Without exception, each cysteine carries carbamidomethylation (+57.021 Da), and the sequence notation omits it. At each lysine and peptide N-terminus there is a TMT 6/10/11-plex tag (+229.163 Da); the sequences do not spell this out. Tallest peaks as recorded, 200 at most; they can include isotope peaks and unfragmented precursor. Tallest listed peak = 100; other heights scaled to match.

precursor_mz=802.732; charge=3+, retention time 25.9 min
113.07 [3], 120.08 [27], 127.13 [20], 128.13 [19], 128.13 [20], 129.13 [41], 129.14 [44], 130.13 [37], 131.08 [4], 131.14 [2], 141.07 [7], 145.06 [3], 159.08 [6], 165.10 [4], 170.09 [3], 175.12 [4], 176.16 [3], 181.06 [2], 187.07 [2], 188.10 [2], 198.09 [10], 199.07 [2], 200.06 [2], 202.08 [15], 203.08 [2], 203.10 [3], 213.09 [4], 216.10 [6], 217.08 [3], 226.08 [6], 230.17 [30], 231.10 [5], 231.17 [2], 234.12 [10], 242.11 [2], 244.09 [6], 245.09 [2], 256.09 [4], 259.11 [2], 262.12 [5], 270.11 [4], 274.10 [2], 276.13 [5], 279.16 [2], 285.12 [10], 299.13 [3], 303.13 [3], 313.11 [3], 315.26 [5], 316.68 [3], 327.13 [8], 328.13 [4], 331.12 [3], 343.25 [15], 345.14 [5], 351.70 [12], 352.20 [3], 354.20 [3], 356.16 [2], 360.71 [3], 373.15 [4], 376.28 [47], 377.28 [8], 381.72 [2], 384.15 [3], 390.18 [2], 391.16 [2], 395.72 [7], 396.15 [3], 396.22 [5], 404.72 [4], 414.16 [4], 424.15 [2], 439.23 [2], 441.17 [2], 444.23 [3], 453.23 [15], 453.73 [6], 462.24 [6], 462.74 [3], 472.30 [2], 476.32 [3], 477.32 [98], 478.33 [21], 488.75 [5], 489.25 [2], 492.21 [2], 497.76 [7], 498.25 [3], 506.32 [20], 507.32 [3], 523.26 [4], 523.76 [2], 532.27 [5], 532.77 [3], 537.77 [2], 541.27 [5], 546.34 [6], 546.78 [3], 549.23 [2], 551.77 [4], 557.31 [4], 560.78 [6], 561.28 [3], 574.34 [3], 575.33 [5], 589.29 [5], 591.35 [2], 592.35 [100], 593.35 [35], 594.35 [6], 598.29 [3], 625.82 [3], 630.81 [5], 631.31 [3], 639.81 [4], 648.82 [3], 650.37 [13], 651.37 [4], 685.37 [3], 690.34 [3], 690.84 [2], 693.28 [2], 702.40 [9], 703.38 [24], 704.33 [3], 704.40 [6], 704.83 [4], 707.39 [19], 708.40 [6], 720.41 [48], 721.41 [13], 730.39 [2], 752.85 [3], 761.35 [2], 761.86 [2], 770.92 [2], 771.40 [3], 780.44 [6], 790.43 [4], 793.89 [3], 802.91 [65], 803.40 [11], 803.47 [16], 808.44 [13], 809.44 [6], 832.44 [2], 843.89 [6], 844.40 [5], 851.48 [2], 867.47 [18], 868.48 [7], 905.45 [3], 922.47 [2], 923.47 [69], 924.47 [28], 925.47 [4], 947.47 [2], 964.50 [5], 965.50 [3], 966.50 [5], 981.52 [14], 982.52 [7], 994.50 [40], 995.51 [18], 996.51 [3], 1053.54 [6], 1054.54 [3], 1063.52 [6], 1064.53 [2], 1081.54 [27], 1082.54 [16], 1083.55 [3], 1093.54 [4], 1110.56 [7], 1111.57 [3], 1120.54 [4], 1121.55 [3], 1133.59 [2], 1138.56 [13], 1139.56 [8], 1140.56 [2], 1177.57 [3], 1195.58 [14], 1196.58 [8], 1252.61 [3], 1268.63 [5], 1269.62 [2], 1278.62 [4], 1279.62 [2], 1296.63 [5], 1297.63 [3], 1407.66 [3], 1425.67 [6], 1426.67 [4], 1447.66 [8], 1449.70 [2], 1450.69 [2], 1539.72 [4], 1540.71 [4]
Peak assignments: 120.08: imm. F, 127.13: reporter ion, 128.13: reporter ion, 128.13: reporter ion, 129.13: reporter ion, 129.14: reporter ion, 130.13: reporter ion, 131.08: int. GT-CO, 131.14: reporter ion, 141.07: int. GT-H2O, 145.06: int. SG, 159.08: int. GT, 187.07: int. DA, 198.09: int. GGT-H2O, 199.07: int. TD-H2O, 203.10: int. TE-CO, 213.09: int. TE-H2O, 216.10: int. GGT, 217.08: int. TD, 226.08: int. EN-H2O, 230.17: intact tag, 231.10: int. TE, 231.17: intact tag+i, 234.12: int. NF-CO, 244.09: int. EN, 256.09: int. GTD-H2O, 262.12: int. NF, 274.10: int. GTD, 276.13: int. FQ, 303.13: int. SGGT, 315.26: a1, 327.13: int. TEN-H2O, 328.13: int. TEN-H2O+i, 331.12: int. GGTD, 343.25: b1, 345.14: int. TEN, 351.70: y4-H2O^2, 352.20: y4-H2O^2+i, 360.71: y4^2, 373.15: int. ENF-H2O, 376.28: y1, 377.28: y1+i, 390.18: int. NFQ, 391.16: int. ENF, 477.32: y2, 478.33: y2+i, 492.21: int. TENF, 506.32: b2, 507.32: b2+i, 546.78: y7-H2O^2, 574.34: y3-H2O, 592.35: y3, 593.35: y3+i, 594.35: y3+2i, 625.82: y9-H2O^2, 650.37: b4, 651.37: b4+i, 702.40: y4-H2O, 703.38: y4-NH3, 707.39: b5, 708.40: b5+i, 720.41: y4, 721.41: y4+i, 780.44: a6, 790.43: b6-H2O, 808.44: b6, 809.44: b6+i, 867.47: y5, 868.48: y5+i, 905.45: b7-H2O, 923.47: b7, 924.47: b7+i, 925.47: b7+2i, 964.50: y6-NH3, 965.50: y6-NH3+i, 966.50: a8, 981.52: y6, 982.52: y6+i, 994.50: b8, 995.51: b8+i, 996.51: b8+2i, 1053.54: a9, 1054.54: a9+i, 1063.52: b9-H2O, 1064.53: b9-H2O+i, 1081.54: b9, 1082.54: b9+i, 1083.55: b9+2i, 1093.54: y7-NH3, 1110.56: y7, 1111.57: y7+i, 1120.54: b10-H2O, 1121.55: b10-H2O+i, 1138.56: b10, 1139.56: b10+i, 1140.56: b10+2i, 1177.57: b11-H2O, 1195.58: b11, 1196.58: b11+i, 1268.63: y9, 1278.62: b12-H2O, 1279.62: b12-H2O+i, 1296.63: b12, 1297.63: b12+i, 1407.66: b13-H2O, 1425.67: b13, 1426.67: b13+i, 1539.72: b14, 1540.71: b14+i
ID: LYSGGTDASGGTENFQN(deam)TK (confidence 0.99)
Modifications: deamidation on N17; Formula: C97[13C]8H162N24[15N]2O38; Monoisotopic mass: 2405.1752 Da; Intensity explained: 76%; Cleavages seen: 17 of 18

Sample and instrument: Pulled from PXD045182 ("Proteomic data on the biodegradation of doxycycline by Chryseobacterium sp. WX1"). This one is from Chryseobacterium sp. P567. The sample: strain: WX1; material: cells; time: 24 h; medium: doxycycline degradation medium. The peptides result from digestion with trypsin. Fragmentation: HCD; instrument: Orbitrap Exploris 480.